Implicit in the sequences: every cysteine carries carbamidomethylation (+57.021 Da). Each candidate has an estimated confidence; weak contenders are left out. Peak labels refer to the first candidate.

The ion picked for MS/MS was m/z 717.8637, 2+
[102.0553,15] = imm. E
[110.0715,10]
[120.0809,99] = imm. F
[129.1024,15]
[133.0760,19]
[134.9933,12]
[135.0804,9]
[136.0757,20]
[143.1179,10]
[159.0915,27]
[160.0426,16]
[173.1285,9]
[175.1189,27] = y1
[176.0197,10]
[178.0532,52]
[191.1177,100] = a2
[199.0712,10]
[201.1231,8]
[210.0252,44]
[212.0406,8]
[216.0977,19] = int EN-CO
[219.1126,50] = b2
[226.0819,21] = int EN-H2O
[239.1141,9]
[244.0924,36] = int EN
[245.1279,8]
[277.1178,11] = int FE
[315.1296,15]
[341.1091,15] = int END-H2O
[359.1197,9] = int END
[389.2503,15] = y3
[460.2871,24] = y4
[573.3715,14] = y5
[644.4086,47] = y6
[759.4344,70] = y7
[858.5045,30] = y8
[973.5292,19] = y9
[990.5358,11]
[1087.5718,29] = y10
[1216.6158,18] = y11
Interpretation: AFENDVDALATLR
Conf.: 99%
Calculated mass: 1433.7151 Da; Error: -1.5 ppm; Explained intensity: 67%; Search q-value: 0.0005; Order not fixed by the main ion series: A1-F2, T11-L12

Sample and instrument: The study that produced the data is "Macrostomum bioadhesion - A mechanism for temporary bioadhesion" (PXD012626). Sample source (organism): Macrostomum lignano. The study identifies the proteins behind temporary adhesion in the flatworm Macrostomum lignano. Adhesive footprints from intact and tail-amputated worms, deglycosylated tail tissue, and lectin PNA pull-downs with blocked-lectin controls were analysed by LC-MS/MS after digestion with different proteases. Proteins were subjected to digestion with trypsin. Fragmentation by HCD; spectra measured on Q Exactive.